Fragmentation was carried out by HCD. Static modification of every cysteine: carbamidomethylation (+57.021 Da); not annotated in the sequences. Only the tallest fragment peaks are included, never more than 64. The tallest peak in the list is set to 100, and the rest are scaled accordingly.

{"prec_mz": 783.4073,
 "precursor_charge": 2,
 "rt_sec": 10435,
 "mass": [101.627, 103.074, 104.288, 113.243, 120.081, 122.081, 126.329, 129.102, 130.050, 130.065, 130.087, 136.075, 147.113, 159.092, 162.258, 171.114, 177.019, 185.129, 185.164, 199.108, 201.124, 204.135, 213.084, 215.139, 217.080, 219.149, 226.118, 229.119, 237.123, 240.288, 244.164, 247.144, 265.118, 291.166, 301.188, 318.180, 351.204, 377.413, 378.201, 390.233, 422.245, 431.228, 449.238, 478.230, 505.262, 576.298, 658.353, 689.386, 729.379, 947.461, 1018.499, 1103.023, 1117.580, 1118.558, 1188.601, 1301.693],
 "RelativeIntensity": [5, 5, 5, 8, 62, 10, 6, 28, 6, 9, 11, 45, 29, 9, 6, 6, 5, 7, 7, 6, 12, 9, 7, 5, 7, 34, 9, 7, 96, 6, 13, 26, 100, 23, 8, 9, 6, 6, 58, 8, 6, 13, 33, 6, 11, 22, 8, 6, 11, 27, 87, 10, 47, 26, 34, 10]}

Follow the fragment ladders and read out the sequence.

The precursor ion at m/z 783.4073 carries charge 2+, so its neutral mass is 1564.800 Da.

y series | from C-terminus | start H2O + H+ (19.018):
y1 147.113: +128.095 = K
y2 204.135: +57.022 = G
y3 291.166: +87.031 = S
y4 390.233: +99.067 = V
y5 505.262: +115.029 = D
y6 576.298: +71.036 = A
y7 689.386: +113.088 = L/I
y9 947.461: +258.075 = maybe E + E
y10 1018.499: +71.038 = A
y11 1117.580: +99.081 = V
y12 1188.601: +71.021 = A
y13 1301.693: +113.092 = L/I
Last y ion to whole peptide (MH+): 264.11 = a gap that fits T + Y (order open)

b ions, from the N-terminus, starting at a proton (1.007):
b2 265.118: +264.111 = a gap that fits T + Y (order open)
b3 378.201: +113.083 = L/I
b4 449.238: +71.037 = A

Partial sequence: [gap 264.111]LAVA[gap 258.075]LADVSGK. L = Leu or Ile.

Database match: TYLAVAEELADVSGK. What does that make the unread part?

264.111 = TY (calculated 264.111)
258.075 = EE (calculated 258.085)
Its calculated mass is 1564.798 Da, and the precursor gives 1564.800.

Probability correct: 0.99
Peak assignments:
- 129.10: y1-H2O
- 130.09: y1-NH3
- 136.08: immonium Y
- 147.11: y1
- 171.11: internal-AV
- 185.13: internal-LA
- 204.14: y2
- 237.12: a2
- 265.12: b2
- 291.17: y3
- 378.20: b3
- 390.23: y4
- 431.23: b4-H2O
- 449.24: b4
- 505.26: y5
- 576.30: y6
- 689.39: y7
- 947.46: y9
- 1018.50: y10
- 1117.58: y11
- 1188.60: y12
- 1301.69: y13